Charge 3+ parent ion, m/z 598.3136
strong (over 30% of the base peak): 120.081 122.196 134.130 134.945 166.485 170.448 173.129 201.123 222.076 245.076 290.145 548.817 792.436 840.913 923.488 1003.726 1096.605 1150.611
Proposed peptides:
1. LSDEVVNIMVQKFDR (90%)
Formula: C78H129N21O25S | Monoisotopic mass: 1791.9189 Da | Precursor mass error: +0.0 ppm | Cleavages seen: 5 of 14 | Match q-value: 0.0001
Peaks accounted for: 120.081 = F immonium | 173.129 = a2 | 201.123 = b2 | 245.076 = int DE | 290.145 = y2 | 792.436 = y6 | 923.488 = y7 | 1150.611 = y9

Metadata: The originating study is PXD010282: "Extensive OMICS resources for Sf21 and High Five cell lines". Species listed for the study: Spodoptera frugiperda and Trichoplusia ni. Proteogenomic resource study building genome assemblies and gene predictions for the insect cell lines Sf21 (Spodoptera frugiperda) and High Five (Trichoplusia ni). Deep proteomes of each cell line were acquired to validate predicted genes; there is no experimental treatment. Conditions of this sample: strain: High Five; material: cells; extract: tryptic peptides, high pH reversed-phase prefractionated; method: MaxQuant Andromeda peak list, HCD FTMS. Protease for the digest: trypsin. These are deconvoluted peaks, so an ion of higher charge, the precursor included, can appear at its 1+ m/z.